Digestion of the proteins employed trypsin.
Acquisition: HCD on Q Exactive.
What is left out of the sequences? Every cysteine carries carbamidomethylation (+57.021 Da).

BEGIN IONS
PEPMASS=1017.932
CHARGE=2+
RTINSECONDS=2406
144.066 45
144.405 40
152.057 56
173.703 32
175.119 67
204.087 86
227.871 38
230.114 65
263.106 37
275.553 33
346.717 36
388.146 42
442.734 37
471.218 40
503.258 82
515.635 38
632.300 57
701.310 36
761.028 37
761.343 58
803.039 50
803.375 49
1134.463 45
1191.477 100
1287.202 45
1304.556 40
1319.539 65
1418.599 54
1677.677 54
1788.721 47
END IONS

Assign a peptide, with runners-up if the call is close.
TQQGSDVQGDEEEEGGVDR (near certain, 99%)

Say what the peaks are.
  1191.477 y11
  503.258 y5
  175.119 y1
  230.114 b2
  1319.539 y12
  761.343 y7
  632.300 y6
  1418.599 y13
  1677.677 y16
  1788.721 y17-17
  1134.463 y10
  388.146 internal-QGSD

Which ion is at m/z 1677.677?
That peak, m/z 1677.677, is y16: the last 16 residues (GSDVQGDEEEEGGVDR), charge 1+.

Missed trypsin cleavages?
None were missed.

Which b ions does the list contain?
b2.